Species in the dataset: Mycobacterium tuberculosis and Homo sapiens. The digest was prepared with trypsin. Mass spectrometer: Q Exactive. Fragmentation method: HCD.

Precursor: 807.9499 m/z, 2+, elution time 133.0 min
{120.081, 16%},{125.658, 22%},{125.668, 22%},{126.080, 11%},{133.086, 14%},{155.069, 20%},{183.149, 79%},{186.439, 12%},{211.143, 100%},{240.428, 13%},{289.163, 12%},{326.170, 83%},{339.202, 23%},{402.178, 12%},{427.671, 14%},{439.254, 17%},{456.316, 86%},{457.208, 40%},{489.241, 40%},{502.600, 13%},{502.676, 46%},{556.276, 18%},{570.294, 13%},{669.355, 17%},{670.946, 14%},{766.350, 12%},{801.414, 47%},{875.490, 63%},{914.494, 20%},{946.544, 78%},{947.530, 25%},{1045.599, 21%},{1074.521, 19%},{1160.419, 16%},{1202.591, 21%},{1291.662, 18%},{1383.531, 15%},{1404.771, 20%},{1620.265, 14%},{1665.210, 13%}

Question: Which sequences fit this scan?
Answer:
1. IPLDMVAGFNTPLVK: 0.99

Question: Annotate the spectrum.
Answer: 120.081 is imm. F; 183.149 is a2; 211.143 is b2; 326.170 is internal PLD; 439.254 is b4; 456.316 is y4; 457.208 is internal PLDM; 556.276 is internal PLDMV; 570.294 is b5; 669.355 is b6; 875.490 is y8; 946.544 is y9; 1045.599 is y10; 1291.662 is y12

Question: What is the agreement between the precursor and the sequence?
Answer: Theory gives m/z 807.9498; the error is then +0.1 ppm.